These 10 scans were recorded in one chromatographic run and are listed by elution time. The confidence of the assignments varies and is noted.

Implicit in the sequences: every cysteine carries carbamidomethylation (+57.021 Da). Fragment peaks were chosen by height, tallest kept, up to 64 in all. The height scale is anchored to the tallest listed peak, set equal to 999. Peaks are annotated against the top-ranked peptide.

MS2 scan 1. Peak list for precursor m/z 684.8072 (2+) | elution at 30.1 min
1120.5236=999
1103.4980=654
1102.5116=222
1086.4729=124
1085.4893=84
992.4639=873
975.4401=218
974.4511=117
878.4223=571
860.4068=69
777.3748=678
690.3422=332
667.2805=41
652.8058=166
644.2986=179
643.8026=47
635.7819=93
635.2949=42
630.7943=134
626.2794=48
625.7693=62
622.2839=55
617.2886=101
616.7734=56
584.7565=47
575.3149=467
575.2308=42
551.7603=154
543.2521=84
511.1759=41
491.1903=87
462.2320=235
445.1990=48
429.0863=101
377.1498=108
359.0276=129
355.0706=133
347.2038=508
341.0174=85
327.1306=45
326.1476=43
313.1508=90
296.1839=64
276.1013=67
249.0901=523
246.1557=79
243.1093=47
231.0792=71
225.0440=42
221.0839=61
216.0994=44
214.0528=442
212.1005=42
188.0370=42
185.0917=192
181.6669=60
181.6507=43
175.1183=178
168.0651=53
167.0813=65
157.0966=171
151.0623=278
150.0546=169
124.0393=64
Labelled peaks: none
Proposed sequence: no peptide assigned

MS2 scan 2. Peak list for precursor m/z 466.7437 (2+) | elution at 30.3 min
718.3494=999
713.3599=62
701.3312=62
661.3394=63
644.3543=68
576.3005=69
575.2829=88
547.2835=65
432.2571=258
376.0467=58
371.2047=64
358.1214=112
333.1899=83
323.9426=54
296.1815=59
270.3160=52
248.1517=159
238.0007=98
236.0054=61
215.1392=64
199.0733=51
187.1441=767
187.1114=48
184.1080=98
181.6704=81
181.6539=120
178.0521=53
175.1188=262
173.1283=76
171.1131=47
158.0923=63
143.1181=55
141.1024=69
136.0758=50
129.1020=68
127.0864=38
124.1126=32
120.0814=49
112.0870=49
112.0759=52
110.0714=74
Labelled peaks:
y1 +R	175.1188
y3 +SA	333.1899
y4 +V	432.2571
y5 +D	547.2835
y7 +GN	718.3494
b2 +TI	215.1392
y1-NH3	158.0923
a2	187.1441
int(IG-CO)	143.1181
int(IG)	171.1131
Imm-R-NH3	112.0870
Proposed sequence: TIGNDVSAR, 99%

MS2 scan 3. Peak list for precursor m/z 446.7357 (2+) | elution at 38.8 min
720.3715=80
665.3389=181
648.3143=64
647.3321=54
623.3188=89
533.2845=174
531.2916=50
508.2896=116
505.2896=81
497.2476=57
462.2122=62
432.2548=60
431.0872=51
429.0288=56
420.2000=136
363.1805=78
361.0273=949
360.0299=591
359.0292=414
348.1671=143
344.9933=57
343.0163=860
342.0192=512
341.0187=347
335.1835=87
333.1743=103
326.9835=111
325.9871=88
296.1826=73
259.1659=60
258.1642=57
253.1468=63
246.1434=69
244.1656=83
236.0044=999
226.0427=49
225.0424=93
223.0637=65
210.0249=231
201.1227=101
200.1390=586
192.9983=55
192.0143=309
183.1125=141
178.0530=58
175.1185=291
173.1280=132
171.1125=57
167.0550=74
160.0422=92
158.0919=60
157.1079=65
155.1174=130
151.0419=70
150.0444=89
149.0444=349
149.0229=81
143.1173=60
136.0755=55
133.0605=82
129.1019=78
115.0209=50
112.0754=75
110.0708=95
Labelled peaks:
y1 +N	133.0605
y2 +L	246.1434
y5 +GHG	497.2476
y7 +PA	665.3389
y7++	333.1743
b7	647.3321
y7-NH3	648.3143
a2	200.1390
Imm-H	110.0708
Proposed sequence: NLPAGHGLN, 45%; anything else, 55%

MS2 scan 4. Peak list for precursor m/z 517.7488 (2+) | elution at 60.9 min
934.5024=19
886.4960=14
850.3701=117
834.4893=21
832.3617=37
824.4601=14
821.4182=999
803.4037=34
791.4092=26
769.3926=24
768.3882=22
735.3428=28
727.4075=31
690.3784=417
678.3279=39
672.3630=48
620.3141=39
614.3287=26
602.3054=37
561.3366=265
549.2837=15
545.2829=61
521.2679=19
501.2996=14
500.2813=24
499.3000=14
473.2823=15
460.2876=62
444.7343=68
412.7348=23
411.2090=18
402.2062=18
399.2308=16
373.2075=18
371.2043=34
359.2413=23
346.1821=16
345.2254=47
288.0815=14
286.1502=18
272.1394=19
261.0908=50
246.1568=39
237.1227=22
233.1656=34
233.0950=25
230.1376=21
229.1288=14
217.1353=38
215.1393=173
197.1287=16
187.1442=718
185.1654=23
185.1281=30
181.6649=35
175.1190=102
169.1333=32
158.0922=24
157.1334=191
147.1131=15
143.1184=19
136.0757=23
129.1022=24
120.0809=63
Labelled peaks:
y1 +R	175.1190
y2 +A	246.1568
y3 +V	345.2254
y5 +GW(diox)	620.3141
y6 +D	735.3428
y7 +D	850.3701
b2 +AI	185.1281
y1-NH3	158.0922
y2-NH3	229.1288
y4-H2O	545.2829
y7-H2O	832.3617
a2	157.1334
Proposed sequence: AIDDGW(diox)VAR, 40%; anything else, 60%

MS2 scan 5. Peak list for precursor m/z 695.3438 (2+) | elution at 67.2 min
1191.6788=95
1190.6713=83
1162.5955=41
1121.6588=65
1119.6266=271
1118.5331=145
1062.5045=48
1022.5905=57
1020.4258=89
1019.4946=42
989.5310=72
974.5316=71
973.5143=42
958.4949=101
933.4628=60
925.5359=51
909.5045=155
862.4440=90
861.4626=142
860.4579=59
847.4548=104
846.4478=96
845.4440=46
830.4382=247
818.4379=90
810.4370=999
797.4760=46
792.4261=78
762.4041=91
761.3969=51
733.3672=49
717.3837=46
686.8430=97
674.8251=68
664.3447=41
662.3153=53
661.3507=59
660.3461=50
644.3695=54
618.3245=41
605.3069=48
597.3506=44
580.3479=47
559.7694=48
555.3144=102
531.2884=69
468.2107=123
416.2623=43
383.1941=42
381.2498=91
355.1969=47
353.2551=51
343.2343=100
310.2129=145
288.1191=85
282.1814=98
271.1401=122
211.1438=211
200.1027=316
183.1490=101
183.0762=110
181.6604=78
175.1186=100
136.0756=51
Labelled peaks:
y1 +R	175.1186
y3 +QL	416.2623
y4 +D	531.2884
y5 +L	644.3695
y7 +GE	830.4382
y8 +Q	958.4949
y9 +C	1118.5331
y9++	559.7694
Proposed sequence: TGICQGELDQLR, 90%

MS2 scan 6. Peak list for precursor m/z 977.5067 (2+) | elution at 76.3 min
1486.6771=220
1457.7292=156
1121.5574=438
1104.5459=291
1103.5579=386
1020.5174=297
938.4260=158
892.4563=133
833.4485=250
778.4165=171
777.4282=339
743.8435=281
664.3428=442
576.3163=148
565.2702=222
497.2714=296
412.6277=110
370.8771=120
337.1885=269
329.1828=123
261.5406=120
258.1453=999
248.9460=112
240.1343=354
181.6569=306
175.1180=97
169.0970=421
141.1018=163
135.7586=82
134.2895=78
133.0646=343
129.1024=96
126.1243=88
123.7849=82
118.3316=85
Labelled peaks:
y3 +PAA	258.1453
y4 +A	329.1828
y6 +PA	497.2714
y10	833.4485
b5	565.2702
b6 +V	664.3428
b7 +L	777.4282
b8 +N(deam)	892.4563
b10 +GA	1020.5174
b11 +T	1121.5574
b15	1457.7292
y3-H2O	240.1343
b11-H2O	1103.5579
b11-NH3	1104.5459
int(PA-CO)	141.1018
int(PA)	169.0970
int(PPAA)	337.1885
Proposed sequence: ADIQHVLN(deam)GATPPAAPAAPAA, 90%

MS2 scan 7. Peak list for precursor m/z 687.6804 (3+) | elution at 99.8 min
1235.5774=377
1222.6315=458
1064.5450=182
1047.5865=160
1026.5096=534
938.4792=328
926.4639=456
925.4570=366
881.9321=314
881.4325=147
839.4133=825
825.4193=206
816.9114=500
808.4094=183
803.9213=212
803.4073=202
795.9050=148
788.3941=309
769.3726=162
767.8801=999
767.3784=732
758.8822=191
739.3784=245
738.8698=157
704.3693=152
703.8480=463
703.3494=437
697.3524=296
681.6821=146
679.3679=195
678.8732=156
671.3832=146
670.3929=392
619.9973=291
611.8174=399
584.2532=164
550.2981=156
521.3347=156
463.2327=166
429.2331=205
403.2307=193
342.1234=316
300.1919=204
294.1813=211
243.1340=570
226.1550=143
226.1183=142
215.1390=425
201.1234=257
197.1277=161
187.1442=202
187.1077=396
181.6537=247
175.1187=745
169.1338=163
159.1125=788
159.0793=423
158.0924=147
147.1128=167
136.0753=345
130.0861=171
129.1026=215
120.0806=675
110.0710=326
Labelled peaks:
y1 +K	147.1128
y2 +F	294.1813
y5 +IW(diox)Y	788.3941
y6 +H	925.4570
y6++	463.2327
y7 +T	1026.5096
y9 +PV	1222.6315
y9++	611.8174
y13++	803.9213
b3 +M(ox)GH	342.1234
b5 +IE	584.2532
b8 +LAA	839.4133
y1-H2O	129.1026
y1-NH3	130.0861
b7-CH4SO	704.3693
p-H2O+++	681.6821
Imm-H	110.0710
Imm-F	120.0806
Imm-Y	136.0753
Proposed sequence: M(ox)GHIELAAPVTHIW(diox)YFK, 85%; anything else, 15%
Probably mixed in: SVLEVGAGIGDHTQFFLDR [z=3] - y1 175.1187, b2 187.1077, b3 300.1919, y3 403.2307, b4 429.2331, y4 550.2981, y10 1235.5774

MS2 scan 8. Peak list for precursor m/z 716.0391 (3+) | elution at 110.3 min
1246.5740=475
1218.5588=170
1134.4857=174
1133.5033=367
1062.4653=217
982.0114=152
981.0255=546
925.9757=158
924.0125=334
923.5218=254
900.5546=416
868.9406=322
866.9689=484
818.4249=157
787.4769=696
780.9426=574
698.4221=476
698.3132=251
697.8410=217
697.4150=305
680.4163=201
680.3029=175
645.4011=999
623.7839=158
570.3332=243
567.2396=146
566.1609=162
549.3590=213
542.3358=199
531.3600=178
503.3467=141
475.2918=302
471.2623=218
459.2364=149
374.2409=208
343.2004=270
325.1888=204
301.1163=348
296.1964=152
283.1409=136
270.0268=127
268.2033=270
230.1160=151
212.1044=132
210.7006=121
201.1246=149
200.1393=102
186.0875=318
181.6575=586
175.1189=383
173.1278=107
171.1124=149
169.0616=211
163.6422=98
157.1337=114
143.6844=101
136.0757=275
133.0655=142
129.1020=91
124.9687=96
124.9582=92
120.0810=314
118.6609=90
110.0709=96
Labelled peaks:
y3 +QVK	374.2409
y4 +T	475.2918
y6 +GI	645.4011
y8 +AA	787.4769
y9 +L	900.5546
y15++	780.9426
y17++ +GD	866.9689
y18++ +L	923.5218
y19++ +D	981.0255
b2 +GQ	186.0875
b3 +D	301.1163
b12	1246.5740
y1-H2O	129.1020
y7-H2O	698.4221
b2-NH3	169.0616
int(ITQ-H2O)	325.1888
int(ITQ)	343.2004
Proposed sequence: GQDLGDPEIDALLAAGITQVK with a sodium ion in place of a proton (+21.982 Da) (unlocalised), 40%; anything else, 60%

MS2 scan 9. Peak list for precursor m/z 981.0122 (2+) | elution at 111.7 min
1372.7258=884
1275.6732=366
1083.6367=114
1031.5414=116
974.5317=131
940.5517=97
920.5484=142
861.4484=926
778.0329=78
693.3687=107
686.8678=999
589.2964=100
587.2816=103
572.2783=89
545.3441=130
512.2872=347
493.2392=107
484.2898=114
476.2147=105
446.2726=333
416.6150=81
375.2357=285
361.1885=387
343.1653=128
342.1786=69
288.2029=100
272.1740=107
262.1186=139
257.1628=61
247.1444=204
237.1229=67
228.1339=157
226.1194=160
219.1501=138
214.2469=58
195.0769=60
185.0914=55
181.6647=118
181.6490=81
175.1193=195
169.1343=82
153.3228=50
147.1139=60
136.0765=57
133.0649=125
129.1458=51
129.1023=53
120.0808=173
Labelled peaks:
y1 +K	147.1139
y3 +W(diox)Q	493.2392
y7	861.4484
y8 +I	974.5317
y9 +G	1031.5414
y11 +PF	1275.6732
y12 +P	1372.7258
y12++	686.8678
b2 +VF	247.1444
b3 +N	361.1885
b5 +LD	589.2964
y1-H2O	129.1023
y2-H2O	257.1628
y3-NH3	476.2147
b5-NH3	572.2783
a2	219.1501
int(NL)	228.1339
int(FN)	262.1186
int(PPF)	342.1786
int(PPFGI)	512.2872
int(PATVW(diox))	587.2816
Imm-F	120.0808
Proposed sequence: VFNLDPPFGIPATVW(diox)QK, 90%

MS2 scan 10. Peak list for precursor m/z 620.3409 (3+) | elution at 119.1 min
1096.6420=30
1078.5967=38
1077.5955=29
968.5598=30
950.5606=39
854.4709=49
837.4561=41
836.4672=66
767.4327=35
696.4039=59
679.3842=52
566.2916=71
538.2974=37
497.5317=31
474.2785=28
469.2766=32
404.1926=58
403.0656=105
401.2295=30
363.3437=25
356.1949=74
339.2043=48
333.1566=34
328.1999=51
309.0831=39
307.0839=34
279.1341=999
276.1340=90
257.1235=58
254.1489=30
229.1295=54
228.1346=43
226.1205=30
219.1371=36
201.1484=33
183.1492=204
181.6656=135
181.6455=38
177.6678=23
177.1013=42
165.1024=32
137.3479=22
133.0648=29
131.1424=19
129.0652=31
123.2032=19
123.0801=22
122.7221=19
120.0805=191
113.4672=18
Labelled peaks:
y2 +PY	279.1341
b2 +GA	129.0652
b4 +GA	257.1235
b5 +V	356.1949
b6 +L	469.2766
b8 +NI	696.4039
b9 +A	767.4327
b10 +S	854.4709
b7-NH3	566.2916
b8-NH3	679.3842
b10-H2O	836.4672
b10-NH3	837.4561
b13-H2O	1077.5955
b13-NH3	1078.5967
a4	229.1295
a5	328.1999
int(QP)	226.1205
int(LN)	228.1346
int(FQ)	276.1340
int(GFQ)	333.1566
int(QPI)	339.2043
int(AGFQ)	404.1926
Imm-F	120.0805
Proposed sequence: GAGAVLNIASIAGFQPIPY, 90%

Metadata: The sample derives from Mycobacterium tuberculosis H37Rv. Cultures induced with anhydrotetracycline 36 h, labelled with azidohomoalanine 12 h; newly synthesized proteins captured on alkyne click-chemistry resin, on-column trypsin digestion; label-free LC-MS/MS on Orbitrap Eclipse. enzyme=trypsin. Instrument | Orbitrap Eclipse.